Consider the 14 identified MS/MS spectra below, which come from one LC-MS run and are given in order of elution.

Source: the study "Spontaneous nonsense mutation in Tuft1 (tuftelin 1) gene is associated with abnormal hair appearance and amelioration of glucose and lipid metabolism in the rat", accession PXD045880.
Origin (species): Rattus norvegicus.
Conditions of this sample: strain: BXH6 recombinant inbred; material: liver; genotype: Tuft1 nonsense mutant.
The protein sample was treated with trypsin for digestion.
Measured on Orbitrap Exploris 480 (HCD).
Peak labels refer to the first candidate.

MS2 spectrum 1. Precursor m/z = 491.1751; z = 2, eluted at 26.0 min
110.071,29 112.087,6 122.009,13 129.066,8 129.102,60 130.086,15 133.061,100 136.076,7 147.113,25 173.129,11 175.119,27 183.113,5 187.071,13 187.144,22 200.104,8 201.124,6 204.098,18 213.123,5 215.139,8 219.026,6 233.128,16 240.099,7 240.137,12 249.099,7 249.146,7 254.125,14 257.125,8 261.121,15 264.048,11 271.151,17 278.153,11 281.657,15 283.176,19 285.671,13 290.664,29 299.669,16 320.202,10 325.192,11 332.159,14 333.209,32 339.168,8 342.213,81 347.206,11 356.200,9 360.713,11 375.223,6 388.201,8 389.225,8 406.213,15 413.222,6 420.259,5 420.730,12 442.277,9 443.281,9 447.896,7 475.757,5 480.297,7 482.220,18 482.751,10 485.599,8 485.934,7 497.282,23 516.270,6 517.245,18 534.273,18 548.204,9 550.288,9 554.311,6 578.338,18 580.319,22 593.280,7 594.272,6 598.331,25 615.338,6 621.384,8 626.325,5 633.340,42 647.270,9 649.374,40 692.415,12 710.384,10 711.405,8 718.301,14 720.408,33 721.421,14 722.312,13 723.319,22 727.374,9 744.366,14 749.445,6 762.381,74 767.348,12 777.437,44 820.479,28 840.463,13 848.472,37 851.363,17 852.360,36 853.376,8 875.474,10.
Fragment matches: 129.102 -> y1-18, 110.071 -> immonium H, 147.113 -> y1, 130.086 -> y1-17, 718.301 -> y6, 122.009 -> a1, 264.048 -> b2, 647.270 -> y5, 548.204 -> y4
Plausible peptides:
1) C[Methylthio]NAVDHC[Methylthio]K, 90%

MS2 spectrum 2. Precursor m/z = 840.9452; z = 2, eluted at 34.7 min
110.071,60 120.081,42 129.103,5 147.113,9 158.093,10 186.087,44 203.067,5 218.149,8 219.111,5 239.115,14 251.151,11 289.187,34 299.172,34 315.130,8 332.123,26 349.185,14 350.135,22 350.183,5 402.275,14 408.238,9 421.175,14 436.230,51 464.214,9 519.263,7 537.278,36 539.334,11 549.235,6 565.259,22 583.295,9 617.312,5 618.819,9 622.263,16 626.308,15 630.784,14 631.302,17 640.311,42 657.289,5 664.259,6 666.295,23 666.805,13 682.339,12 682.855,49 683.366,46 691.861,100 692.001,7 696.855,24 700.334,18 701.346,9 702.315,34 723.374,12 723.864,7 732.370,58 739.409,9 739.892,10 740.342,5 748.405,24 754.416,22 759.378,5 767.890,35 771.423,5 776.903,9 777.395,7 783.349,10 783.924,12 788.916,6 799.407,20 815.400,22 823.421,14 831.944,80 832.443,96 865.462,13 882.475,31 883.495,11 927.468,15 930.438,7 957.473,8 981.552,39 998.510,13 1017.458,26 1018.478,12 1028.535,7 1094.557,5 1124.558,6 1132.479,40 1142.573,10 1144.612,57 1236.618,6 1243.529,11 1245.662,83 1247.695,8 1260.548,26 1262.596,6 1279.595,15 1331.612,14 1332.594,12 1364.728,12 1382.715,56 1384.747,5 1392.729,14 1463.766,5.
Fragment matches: 691.861 -> y13^2, 832.443 -> p-17^2, 1245.662 -> y12, 831.944 -> p-18^2, 110.071 -> immonium H, 732.370 -> b14^2, 1144.612 -> y11, 1382.715 -> y13, 436.230 -> b4, 682.855 -> y13-18^2, 186.087 -> b2, 640.311 -> b12^2, 981.552 -> y10, 537.278 -> b5, 767.890 -> b15^2, 289.187 -> y3, 299.172 -> b3, 882.475 -> y9, 748.405 -> y14^2, 696.855 -> b13^2, 754.416 -> y8, 799.407 -> b7, 700.334 -> b6, 631.302 -> b12-18^2, 927.468 -> b8, 1279.595 -> b12, 1392.729 -> b13, 239.115 -> internal HT, 402.275 -> y4, 865.462 -> y9-17, 998.510 -> b9, 682.339 -> b6-18, 723.374 -> b14-18^2, 1364.728 -> y13-18, 783.924 -> y15^2, 539.334 -> y5, 251.151 -> internal IH, 1142.573 -> b11, 158.093 -> a2, 739.892 -> y14-17^2, 147.113 -> y1, 739.409 -> y14-18^2, 408.238 -> a4, 218.149 -> y2, 519.263 -> b5-18, 723.864 -> b14-17^2, 1124.558 -> b11-18, 1262.596 -> b12-17, 759.378 -> b15-17^2, 129.103 -> y1-18, 1463.766 -> b14
Plausible peptides:
1) NAIHTYVQAGSHIAAK, 99%
Further peaks fit a co-eluting peptide: DSFAQDSDIHTDSSR, 2+, precursor 840.86. Ions: 203.067 -> b2, 349.185 -> y3, 350.135 -> b3, 421.175 -> b4, 464.214 -> y4, 549.235 -> b5, 565.259 -> y5, 664.259 -> b6, 702.315 -> y6, 815.400 -> y7, 1017.458 -> y9, 1260.548 -> y11

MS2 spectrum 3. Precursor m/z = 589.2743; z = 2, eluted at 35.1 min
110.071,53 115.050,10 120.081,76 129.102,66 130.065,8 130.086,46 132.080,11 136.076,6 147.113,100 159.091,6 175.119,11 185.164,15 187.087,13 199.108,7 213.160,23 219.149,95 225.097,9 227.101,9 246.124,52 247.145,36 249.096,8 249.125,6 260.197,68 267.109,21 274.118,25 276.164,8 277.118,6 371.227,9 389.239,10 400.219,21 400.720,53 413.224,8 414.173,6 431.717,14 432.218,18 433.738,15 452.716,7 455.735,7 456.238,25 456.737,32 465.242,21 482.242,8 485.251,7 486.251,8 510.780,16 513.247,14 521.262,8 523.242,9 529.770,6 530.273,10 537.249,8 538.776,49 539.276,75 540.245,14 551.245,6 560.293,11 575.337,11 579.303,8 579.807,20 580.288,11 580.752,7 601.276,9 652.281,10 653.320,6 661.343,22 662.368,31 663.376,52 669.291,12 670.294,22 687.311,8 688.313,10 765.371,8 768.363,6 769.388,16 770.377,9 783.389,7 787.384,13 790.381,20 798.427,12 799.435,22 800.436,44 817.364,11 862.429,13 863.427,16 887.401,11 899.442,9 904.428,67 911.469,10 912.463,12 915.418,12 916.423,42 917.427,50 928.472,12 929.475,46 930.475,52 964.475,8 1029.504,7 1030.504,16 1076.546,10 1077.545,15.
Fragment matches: 120.081 -> immonium F, 904.428 -> y7, 110.071 -> immonium H, 246.124 -> a2, 274.118 -> b2, 661.343 -> y5, 790.381 -> y6, 175.119 -> y1, 560.293 -> y4, 887.401 -> y7-17, 276.164 -> y2, 537.249 -> y8-17^2, 413.224 -> y3, 580.752 -> p-17^2, 452.716 -> y7^2, 159.091 -> immonium W
Plausible peptides:
1) SWNETFHTR, 99%
Further peaks fit a co-eluting peptide: VFEHSSVELK, 2+, precursor 587.81. Ions: 147.113 -> y1, 247.145 -> b2, 260.197 -> y2, 389.239 -> y3, 513.247 -> b4, 575.337 -> y5, 662.368 -> y6, 687.311 -> b6, 915.418 -> b8, 928.472 -> y8

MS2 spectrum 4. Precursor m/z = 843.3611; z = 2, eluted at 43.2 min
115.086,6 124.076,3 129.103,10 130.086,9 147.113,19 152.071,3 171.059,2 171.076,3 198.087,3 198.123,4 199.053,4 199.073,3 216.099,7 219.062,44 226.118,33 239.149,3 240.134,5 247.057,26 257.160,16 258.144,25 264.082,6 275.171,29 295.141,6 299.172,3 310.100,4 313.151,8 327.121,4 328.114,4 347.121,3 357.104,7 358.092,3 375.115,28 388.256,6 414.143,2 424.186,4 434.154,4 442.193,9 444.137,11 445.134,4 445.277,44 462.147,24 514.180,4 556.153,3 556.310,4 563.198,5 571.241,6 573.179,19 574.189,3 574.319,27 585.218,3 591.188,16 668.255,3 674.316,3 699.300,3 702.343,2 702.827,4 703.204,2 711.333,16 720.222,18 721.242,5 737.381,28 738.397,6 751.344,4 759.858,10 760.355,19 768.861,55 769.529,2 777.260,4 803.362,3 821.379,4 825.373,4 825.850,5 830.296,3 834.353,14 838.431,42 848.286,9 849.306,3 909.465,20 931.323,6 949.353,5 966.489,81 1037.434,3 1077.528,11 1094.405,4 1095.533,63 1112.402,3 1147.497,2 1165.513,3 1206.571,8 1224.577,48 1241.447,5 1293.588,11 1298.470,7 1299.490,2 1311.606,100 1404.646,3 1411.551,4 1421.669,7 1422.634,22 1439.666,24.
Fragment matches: 1311.606 -> y12, 966.489 -> y9, 1095.533 -> y10, 768.861 -> y14^2, 1224.577 -> y11, 219.062 -> a2, 445.277 -> y4, 838.431 -> y7, 226.118 -> internal PQ, 275.171 -> y2, 375.115 -> b3, 737.381 -> y6, 574.319 -> y5, 247.057 -> b2, 258.144 -> y2-17, 462.147 -> b4, 1439.666 -> y13, 1422.634 -> y13-17, 909.465 -> y8, 147.113 -> y1, 573.179 -> b5-18, 760.355 -> y14-17^2, 257.160 -> y2-18, 711.333 -> y13-18^2, 591.188 -> b5, 834.353 -> p-18^2, 1293.588 -> y12-18, 444.137 -> b4-18, 1077.528 -> y10-18, 129.103 -> y1-18, 759.858 -> y14-18^2, 442.193 -> internal PQSE, 130.086 -> y1-17, 848.286 -> b8, 313.151 -> internal PQS, 1206.571 -> y11-18, 357.104 -> b3-18, 1298.470 -> b12, 216.099 -> internal QS, 388.256 -> y3, 931.323 -> b9-18, 295.141 -> internal PQS-18, 563.198 -> a5, 1241.447 -> b11, 198.123 -> internal PQ-28, 434.154 -> a4, 1411.551 -> b13, 777.260 -> b7, 556.310 -> y5-18, 358.092 -> b3-17, 299.172 -> internal GIQ, 347.121 -> a3, 1112.402 -> b10, 198.087 -> internal QS-18, 703.204 -> b6-17
Plausible peptides:
1) C[Methylthio]PQSEEGATYEGIQK, 99%

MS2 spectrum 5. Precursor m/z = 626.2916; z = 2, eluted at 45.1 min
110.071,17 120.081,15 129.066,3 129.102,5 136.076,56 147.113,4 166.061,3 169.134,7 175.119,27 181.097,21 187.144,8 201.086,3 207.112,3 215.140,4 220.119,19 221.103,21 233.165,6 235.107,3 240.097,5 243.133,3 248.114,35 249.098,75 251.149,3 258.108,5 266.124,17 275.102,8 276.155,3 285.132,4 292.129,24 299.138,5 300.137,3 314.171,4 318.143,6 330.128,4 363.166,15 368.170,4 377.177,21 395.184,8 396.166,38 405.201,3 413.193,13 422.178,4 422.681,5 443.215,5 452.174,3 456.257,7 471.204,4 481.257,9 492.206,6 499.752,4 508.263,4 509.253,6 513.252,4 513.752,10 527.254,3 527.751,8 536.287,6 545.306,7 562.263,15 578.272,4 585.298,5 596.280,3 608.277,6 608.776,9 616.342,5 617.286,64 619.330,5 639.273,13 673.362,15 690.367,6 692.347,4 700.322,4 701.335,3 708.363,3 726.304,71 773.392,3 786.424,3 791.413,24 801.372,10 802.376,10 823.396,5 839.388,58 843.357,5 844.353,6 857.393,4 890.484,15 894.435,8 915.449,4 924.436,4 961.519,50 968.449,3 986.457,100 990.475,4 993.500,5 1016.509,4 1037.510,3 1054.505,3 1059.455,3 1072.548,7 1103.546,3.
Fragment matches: 986.457 -> y8, 249.098 -> b2-17, 726.304 -> y6, 617.286 -> p-18^2, 839.388 -> y7, 396.166 -> b3-17, 248.114 -> b2-18, 175.119 -> y1, 377.177 -> y3, 266.124 -> b2, 110.071 -> immonium H, 120.081 -> immonium F, 562.263 -> y9^2, 639.273 -> y5, 413.193 -> b3, 395.184 -> b3-18, 492.206 -> y4, 509.253 -> b4-17, 857.393 -> b7-18, 285.132 -> internal HF, 508.263 -> b4-18, 968.449 -> y8-18, 235.107 -> internal SF, 207.112 -> internal SF-28, 1059.455 -> b9-18, 596.280 -> b5-17
Plausible peptides:
1) QHFISFDSDR, 99%

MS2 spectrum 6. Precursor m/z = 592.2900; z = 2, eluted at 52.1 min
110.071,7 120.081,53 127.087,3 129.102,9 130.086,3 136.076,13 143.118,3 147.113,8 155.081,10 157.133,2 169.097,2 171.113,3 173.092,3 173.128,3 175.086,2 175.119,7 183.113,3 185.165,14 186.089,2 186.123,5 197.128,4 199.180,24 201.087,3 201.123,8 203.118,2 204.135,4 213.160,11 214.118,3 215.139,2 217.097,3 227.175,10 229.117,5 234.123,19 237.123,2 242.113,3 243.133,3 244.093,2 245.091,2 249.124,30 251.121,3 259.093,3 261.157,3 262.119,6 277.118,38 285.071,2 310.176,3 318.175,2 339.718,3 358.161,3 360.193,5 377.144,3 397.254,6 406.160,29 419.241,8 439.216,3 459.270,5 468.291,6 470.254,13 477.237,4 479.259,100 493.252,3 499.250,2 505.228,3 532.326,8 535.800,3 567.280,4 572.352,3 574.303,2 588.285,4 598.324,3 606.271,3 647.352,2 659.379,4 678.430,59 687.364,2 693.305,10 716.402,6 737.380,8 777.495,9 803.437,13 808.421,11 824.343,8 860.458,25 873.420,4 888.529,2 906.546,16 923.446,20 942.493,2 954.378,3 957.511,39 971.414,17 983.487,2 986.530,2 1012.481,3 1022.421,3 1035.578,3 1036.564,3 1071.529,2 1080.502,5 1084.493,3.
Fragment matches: 120.081 -> immonium F, 971.414 -> y8, 185.165 -> a2, 213.160 -> b2, 693.305 -> y6, 129.102 -> y1-18, 824.343 -> y7, 147.113 -> y1, 130.086 -> y1-17, 261.157 -> y2, 954.378 -> y8-17, 1084.493 -> y9, 606.271 -> y5
Plausible peptides:
1) VLFMSSEENK, 99%
Further peaks fit a co-eluting peptide: FEEVPIAHIK, 2+, precursor 591.83. Ions: 277.118 -> b2, 397.254 -> y3, 406.160 -> b3, 468.291 -> y4, 505.228 -> b4, 678.430 -> y6, 777.495 -> y7, 906.546 -> y8, 1035.578 -> y9

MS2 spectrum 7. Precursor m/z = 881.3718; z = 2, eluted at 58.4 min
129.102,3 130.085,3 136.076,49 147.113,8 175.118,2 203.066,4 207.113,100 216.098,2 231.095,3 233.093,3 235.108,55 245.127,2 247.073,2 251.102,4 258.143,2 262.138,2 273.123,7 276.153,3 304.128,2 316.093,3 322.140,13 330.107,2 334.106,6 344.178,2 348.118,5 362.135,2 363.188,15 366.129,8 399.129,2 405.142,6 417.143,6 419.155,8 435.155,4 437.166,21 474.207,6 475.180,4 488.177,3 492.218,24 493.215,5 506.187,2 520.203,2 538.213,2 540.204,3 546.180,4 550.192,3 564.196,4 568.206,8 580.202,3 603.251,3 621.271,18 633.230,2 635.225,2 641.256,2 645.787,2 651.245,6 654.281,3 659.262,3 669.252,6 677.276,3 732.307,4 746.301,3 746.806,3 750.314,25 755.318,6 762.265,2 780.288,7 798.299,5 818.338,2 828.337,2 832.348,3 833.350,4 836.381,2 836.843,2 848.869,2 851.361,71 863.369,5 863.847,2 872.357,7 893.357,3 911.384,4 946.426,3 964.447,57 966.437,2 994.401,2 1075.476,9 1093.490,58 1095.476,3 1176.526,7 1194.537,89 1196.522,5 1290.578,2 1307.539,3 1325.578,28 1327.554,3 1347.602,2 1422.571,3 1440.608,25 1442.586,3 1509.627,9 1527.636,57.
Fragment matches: 207.113 -> a2, 1194.537 -> y10, 851.361 -> y7, 1093.490 -> y9, 1527.636 -> y13, 964.447 -> y8, 235.108 -> b2, 136.076 -> immonium Y, 1325.578 -> y11, 1440.608 -> y12, 750.314 -> y6, 437.166 -> b4, 621.271 -> y5, 363.188 -> y3, 322.140 -> b3, 1075.476 -> y9-18, 1509.627 -> y13-18, 419.155 -> b4-18, 366.129 -> internal YSD, 568.206 -> b5, 147.113 -> y1, 1176.526 -> y10-18, 780.288 -> b7-18, 651.245 -> b6-18, 669.252 -> b6, 755.318 -> y13-18^2, 334.106 -> internal SDM, 798.299 -> b7, 348.118 -> internal YSD-18, 251.102 -> internal YS, 911.384 -> b8, 435.155 -> internal SDMT, 833.350 -> y7-18, 203.066 -> internal SD, 732.307 -> y6-18, 233.093 -> internal MT, 276.153 -> y2, 129.102 -> y1-18, 130.085 -> y1-17, 654.281 -> y11-18^2, 946.426 -> y8-18, 550.192 -> b5-18, 836.843 -> y14-18^2, 258.143 -> y2-18, 247.073 -> internal DM, 304.128 -> b3-18, 641.256 -> a6, 362.135 -> internal MTE
Plausible peptides:
1) AYSDMTELTEEESEK, 99%

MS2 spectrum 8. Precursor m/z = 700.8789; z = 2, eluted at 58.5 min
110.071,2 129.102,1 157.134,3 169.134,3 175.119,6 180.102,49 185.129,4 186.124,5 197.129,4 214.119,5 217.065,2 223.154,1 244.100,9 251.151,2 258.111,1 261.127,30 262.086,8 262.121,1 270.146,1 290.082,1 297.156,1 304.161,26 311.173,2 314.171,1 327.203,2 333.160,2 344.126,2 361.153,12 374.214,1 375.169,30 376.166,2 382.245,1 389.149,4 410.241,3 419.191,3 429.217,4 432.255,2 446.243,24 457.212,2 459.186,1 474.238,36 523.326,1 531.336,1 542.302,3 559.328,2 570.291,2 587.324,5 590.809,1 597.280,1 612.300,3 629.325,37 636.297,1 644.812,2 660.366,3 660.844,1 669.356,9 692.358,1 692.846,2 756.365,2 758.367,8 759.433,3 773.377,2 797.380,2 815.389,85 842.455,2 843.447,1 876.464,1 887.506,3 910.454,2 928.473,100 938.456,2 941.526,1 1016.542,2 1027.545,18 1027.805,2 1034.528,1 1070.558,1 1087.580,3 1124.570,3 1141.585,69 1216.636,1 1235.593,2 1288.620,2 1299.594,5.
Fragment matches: 175.119 -> y1, 185.129 -> b2, 660.366 -> y6, 157.134 -> a2, 759.433 -> y7, 1087.580 -> y10, 887.506 -> y8, 1016.542 -> y9, 432.255 -> y4, 314.171 -> b3, 1216.636 -> y11, 1070.558 -> y10-17, 692.358 -> p-17^2
Plausible peptides:
1) ALEAEQVEVTVGR, 90%

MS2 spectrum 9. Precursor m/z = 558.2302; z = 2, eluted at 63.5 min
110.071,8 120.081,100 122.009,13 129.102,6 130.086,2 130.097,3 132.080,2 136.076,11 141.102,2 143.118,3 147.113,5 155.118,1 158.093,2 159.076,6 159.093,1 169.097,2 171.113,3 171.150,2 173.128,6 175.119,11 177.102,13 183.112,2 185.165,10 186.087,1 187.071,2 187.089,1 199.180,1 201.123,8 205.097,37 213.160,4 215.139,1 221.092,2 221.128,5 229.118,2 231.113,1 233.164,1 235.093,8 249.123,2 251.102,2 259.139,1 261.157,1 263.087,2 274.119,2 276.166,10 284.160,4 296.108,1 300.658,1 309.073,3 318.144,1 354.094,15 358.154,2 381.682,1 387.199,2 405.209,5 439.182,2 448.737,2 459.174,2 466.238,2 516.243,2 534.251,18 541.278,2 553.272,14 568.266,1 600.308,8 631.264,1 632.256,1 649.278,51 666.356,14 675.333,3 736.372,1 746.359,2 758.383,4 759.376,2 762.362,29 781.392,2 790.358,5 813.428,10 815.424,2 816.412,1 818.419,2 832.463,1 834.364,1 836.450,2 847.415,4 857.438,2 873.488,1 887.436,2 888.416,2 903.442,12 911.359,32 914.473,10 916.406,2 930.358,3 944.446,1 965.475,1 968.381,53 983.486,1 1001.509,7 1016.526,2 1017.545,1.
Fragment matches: 120.081 -> immonium F, 968.381 -> y8, 649.278 -> y5, 205.097 -> b2, 911.359 -> y7, 762.362 -> y6, 534.251 -> y4, 354.094 -> b3, 177.102 -> a2, 175.119 -> y1, 276.166 -> y2, 235.093 -> internal C[Methylthio]L-28, 201.123 -> internal LD-28, 405.209 -> y3, 263.087 -> internal C[Methylthio]L, 158.093 -> y1-17, 516.243 -> y4-18, 229.118 -> internal LD, 387.199 -> y3-18, 381.682 -> y6^2, 631.264 -> y5-18, 632.256 -> y5-17, 259.139 -> y2-17, 187.089 -> b2-18
Plausible peptides:
1) FGC[Methylthio]LDEETR, 99%

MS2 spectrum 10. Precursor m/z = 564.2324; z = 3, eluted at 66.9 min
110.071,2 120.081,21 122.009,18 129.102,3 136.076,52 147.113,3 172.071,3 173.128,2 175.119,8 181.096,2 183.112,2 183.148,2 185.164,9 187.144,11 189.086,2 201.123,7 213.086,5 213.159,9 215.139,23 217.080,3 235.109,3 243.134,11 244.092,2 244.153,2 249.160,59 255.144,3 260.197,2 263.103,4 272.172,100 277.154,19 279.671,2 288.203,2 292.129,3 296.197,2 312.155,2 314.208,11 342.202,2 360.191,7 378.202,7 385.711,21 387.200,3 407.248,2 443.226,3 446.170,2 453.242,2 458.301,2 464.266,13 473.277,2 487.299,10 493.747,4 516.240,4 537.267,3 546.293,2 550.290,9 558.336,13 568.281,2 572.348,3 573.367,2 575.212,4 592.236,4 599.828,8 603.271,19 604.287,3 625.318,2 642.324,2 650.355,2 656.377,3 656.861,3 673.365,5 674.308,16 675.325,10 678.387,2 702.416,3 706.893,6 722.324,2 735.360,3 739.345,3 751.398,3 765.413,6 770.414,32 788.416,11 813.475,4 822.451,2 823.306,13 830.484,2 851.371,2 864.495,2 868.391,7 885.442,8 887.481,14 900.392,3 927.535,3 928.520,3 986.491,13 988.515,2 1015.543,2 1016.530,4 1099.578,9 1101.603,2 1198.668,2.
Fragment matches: 272.172 -> y2, 249.160 -> a2, 136.076 -> immonium Y, 120.081 -> immonium F, 603.271 -> y5, 277.154 -> b2, 674.308 -> y6, 823.306 -> y7, 175.119 -> y1, 201.123 -> internal IS, 868.391 -> b8, 213.086 -> internal DP, 516.240 -> y4, 255.144 -> y2-17, 387.200 -> y3, 739.345 -> b7, 217.080 -> internal SE, 172.071 -> internal GN, 292.129 -> internal SGF, 173.128 -> internal IS-28, 568.281 -> b5, 244.092 -> internal NE, 722.324 -> b7-17, 183.112 -> internal IS-18, 851.371 -> b8-17, 189.086 -> internal SE-28
Plausible peptides:
1) YISGFGNEC[Methylthio]ASEDPR, 99%

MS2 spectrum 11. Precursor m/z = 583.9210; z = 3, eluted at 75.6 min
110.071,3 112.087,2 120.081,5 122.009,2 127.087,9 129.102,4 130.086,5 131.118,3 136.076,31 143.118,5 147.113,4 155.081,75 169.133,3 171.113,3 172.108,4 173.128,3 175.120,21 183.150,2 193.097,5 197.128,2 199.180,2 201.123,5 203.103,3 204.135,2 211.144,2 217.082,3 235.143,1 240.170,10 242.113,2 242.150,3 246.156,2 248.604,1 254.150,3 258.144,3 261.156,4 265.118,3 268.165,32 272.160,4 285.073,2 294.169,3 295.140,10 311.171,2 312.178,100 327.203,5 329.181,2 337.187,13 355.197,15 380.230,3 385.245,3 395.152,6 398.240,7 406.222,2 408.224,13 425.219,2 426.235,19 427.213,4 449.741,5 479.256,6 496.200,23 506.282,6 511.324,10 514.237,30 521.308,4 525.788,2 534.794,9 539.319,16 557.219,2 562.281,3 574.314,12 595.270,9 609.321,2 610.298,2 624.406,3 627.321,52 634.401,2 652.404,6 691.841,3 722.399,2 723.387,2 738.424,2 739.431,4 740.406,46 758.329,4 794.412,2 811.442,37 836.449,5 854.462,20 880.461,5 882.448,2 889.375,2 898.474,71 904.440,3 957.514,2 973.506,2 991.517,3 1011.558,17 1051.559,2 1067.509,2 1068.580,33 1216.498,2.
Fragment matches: 136.076 -> immonium Y, 120.081 -> immonium F, 130.086 -> y1-17, 147.113 -> y1, 129.102 -> y1-18, 110.071 -> immonium H, 242.150 -> b2, 904.440 -> y7, 562.281 -> y4, 1216.498 -> y9, 425.219 -> y3, 1067.509 -> y8
Plausible peptides:
1) IQEYC[Methylthio]YDNIHFMK, 90%

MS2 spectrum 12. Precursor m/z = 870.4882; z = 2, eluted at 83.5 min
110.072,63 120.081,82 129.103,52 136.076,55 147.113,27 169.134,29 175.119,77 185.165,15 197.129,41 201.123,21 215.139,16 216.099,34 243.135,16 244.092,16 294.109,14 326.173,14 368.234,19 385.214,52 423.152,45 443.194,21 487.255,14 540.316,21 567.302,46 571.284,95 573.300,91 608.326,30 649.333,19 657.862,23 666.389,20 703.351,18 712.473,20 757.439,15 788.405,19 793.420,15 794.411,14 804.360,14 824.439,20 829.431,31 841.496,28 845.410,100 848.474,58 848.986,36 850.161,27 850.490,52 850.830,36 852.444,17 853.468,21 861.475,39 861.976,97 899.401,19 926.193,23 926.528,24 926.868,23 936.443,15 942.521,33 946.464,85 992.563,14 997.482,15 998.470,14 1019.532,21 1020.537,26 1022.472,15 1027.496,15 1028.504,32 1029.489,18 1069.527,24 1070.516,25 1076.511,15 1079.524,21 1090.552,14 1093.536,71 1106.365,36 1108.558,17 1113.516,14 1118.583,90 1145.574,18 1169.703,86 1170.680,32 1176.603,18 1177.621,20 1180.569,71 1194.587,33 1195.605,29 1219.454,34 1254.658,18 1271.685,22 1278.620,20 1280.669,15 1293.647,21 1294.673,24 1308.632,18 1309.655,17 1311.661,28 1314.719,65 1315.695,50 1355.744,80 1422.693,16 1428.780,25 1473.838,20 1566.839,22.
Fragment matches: 861.976 -> p-17^2, 571.284 -> b5, 1169.703 -> y11, 1355.744 -> y13, 175.119 -> y1, 385.214 -> b3, 861.475 -> p-18^2, 1028.504 -> b10, 1566.839 -> y15-17, 712.473 -> y6, 368.234 -> y3-17, 1254.658 -> b12
Plausible peptides:
1) RLDADLGGTEILTPLR, 90%

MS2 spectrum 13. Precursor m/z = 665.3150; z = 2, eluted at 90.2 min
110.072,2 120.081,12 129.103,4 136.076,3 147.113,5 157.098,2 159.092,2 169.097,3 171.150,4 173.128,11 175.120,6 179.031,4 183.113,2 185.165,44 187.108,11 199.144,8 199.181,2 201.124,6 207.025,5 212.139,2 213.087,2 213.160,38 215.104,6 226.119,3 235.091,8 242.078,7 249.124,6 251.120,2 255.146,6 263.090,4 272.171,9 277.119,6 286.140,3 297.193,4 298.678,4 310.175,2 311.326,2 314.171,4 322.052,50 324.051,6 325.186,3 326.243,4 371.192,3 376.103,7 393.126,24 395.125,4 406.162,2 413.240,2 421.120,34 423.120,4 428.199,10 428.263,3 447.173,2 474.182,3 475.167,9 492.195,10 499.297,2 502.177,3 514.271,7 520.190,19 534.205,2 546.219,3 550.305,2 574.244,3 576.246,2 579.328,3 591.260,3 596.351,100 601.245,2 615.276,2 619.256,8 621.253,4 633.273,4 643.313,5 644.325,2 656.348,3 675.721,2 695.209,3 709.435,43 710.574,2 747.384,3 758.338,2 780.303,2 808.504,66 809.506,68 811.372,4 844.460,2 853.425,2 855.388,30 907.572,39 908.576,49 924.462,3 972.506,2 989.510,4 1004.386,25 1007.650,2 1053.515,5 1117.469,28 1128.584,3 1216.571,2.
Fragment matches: 185.165 -> a2, 213.160 -> b2, 855.388 -> y7, 1117.469 -> y9, 1004.386 -> y8, 120.081 -> immonium F, 428.199 -> y7^2, 475.167 -> internal IC[Methylthio]PD, 514.271 -> y4, 643.313 -> y5, 147.113 -> y1, 129.103 -> y1-18, 326.243 -> b3, 546.219 -> internal PDEGF, 136.076 -> immonium Y, 758.338 -> y6, 310.175 -> y2
Plausible peptides:
1) LVIC[Methylthio]PDEGFYK, 99%

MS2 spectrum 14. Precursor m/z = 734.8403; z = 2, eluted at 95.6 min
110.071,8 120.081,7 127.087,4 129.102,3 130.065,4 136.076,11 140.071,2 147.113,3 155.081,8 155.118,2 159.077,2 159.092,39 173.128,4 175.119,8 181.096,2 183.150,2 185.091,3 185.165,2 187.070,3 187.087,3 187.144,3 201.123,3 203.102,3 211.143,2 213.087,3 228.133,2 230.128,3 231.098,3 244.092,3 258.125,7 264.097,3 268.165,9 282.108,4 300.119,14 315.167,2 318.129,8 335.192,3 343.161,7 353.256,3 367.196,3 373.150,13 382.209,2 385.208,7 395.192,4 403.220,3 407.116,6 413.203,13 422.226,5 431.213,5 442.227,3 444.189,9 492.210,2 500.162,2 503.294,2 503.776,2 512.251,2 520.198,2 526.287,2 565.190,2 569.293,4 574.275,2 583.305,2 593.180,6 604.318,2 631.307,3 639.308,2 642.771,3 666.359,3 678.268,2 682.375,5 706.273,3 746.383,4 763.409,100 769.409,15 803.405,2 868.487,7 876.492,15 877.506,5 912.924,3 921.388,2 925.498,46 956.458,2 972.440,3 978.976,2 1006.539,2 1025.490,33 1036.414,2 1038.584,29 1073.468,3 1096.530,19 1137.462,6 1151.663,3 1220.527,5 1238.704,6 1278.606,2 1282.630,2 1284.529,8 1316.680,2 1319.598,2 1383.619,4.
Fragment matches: 763.409 -> y6, 159.092 -> immonium W, 1025.490 -> y8, 1096.530 -> y9, 876.492 -> y7, 373.150 -> b3, 136.076 -> immonium Y, 444.189 -> b4, 175.119 -> y1, 258.125 -> internal WA, 593.180 -> b5, 746.383 -> y6-17, 666.359 -> y5, 230.128 -> internal WA-28, 706.273 -> b6, 187.070 -> b2, 183.150 -> internal IP-28, 382.209 -> y6^2, 159.077 -> a2, 565.190 -> a5, 503.294 -> y4, 211.143 -> internal IP
Plausible peptides:
1) GEWAC[Methylthio]IPYSQLR, 99%
Further peaks fit a co-eluting peptide: ETSIIGVSLFSSTK, 2+, precursor 734.90. Ions: 147.113 -> y1, 231.098 -> b2, 318.129 -> b3, 335.192 -> y3, 422.226 -> y4, 431.213 -> b4, 569.293 -> y5, 682.375 -> y6, 769.409 -> y7, 925.498 -> y9, 1038.584 -> y10, 1151.663 -> y11, 1238.704 -> y12